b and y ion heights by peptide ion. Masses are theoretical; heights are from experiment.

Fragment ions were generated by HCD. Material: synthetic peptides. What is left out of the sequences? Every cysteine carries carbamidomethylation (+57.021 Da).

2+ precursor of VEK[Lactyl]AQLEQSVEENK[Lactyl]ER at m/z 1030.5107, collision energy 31
175.12 -> I=33 y1
229.12 -> I=8 b2
304.16 -> I=18 y2
429.23 -> I=100 b3
500.27 -> I=29 b4
504.28 -> I=9 y3
618.32 -> I=34 y4
628.33 -> I=24 b5
741.41 -> I=16 b6
747.36 -> I=29 y5
780.88 -> I=2 y12^2+
816.40 -> I=10 y13^2+
870.46 -> I=10 b7
876.41 -> I=55 y6
916.46 -> I=11 y14^2+
943.45 -> I=5 b15^2+
975.47 -> I=33 y7
998.52 -> I=7 b8
1062.51 -> I=61 y8
1085.55 -> I=1 b9
1190.56 -> I=61 y9
1313.66 -> I=4 b11
1319.61 -> I=73 y10
1432.69 -> I=49 y11
1560.75 -> I=28 y12
1631.79 -> I=37 y13
1756.86 -> I=2 b14

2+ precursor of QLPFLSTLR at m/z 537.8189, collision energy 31
175.12 -> I=19 y1
242.15 -> I=9 b2
288.20 -> I=6 y2
295.19 -> I=1 y5^2+
339.20 -> I=1 b3
368.72 -> I=1 y6^2+
389.25 -> I=3 y3
417.25 -> I=22 y7^2+
476.28 -> I=17 y4
589.37 -> I=21 y5
599.36 -> I=2 b5
736.44 -> I=19 y6
833.49 -> I=100 y7

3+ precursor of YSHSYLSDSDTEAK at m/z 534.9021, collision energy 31
147.11 -> I=100 y1
218.15 -> I=48 y2
224.62 -> I=5 y4^2+
251.10 -> I=9 b2
319.63 -> I=5 b5^2+
325.65 -> I=3 y6^2+
347.19 -> I=17 y3
376.17 -> I=11 b6^2+
388.16 -> I=15 b3
419.69 -> I=2 b7^2+
448.24 -> I=50 y4
475.19 -> I=17 b4
563.27 -> I=37 y5
638.26 -> I=35 b5
650.30 -> I=57 y6
751.34 -> I=10 b6
765.33 -> I=43 y7
852.36 -> I=30 y8
953.40 -> I=1 b8
965.44 -> I=3 y9

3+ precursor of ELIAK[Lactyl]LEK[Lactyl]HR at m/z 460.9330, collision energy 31
156.59 -> I=1 y2^2+
175.12 -> I=18 y1
243.13 -> I=11 b2
256.65 -> I=3 y3^2+
312.18 -> I=19 y2
321.17 -> I=5 y4^2+
377.71 -> I=10 y5^2+
477.77 -> I=52 y6^2+
512.29 -> I=18 y3
513.29 -> I=100 y7^2+
569.83 -> I=38 y8^2+
626.37 -> I=4 y9^2+
627.37 -> I=1 b5
641.34 -> I=36 y4
754.42 -> I=50 y5
954.54 -> I=10 y6
1025.57 -> I=6 y7
1138.66 -> I=1 y8

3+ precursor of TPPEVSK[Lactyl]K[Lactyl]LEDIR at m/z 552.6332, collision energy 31
175.12 -> I=30 y1
199.11 -> I=17 b2
288.20 -> I=100 y2
323.18 -> I=9 y5^2+
403.23 -> I=24 y3
406.21 -> I=8 b7^2+
425.20 -> I=5 b4
506.27 -> I=13 b8^2+
524.27 -> I=33 b5
532.27 -> I=58 y4
562.81 -> I=1 b9^2+
566.81 -> I=2 y8^2+
645.36 -> I=74 y5
729.40 -> I=8 y11^2+
777.92 -> I=1 y12^2+
811.42 -> I=13 b7
845.47 -> I=31 y6
1011.54 -> I=6 b8
1045.59 -> I=7 y7
1124.62 -> I=1 b9
1132.62 -> I=2 y8
1231.69 -> I=3 y9

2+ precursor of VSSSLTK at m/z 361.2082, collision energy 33
147.11 -> I=100 y1
187.11 -> I=2 b2
248.16 -> I=3 y2
361.24 -> I=7 y3

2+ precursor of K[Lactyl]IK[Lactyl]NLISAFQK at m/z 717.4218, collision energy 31
147.11 -> I=33 y1
275.17 -> I=26 y2
314.21 -> I=49 b2
371.23 -> I=6 b5^2+
422.24 -> I=37 y3
427.77 -> I=1 b6^2+
493.28 -> I=16 y4
514.32 -> I=53 b3
560.82 -> I=6 y9^2+
580.31 -> I=88 y5
617.36 -> I=8 y10^2+
628.37 -> I=18 b4
644.37 -> I=2 b10^2+
693.39 -> I=32 y6
741.45 -> I=27 b5
806.48 -> I=24 y7
854.53 -> I=2 b6
920.52 -> I=74 y8
941.57 -> I=1 b7
1012.60 -> I=2 b8
1120.64 -> I=100 y9
1159.67 -> I=1 b9
1233.72 -> I=11 y10

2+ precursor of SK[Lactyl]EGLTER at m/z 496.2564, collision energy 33
175.12 -> I=24 y1
288.16 -> I=25 b2
304.16 -> I=4 y2
405.21 -> I=8 y3
417.20 -> I=8 b3
452.74 -> I=5 y7^2+
474.22 -> I=3 b4
518.29 -> I=3 y4
575.31 -> I=51 y5
704.36 -> I=100 y6
904.47 -> I=3 y7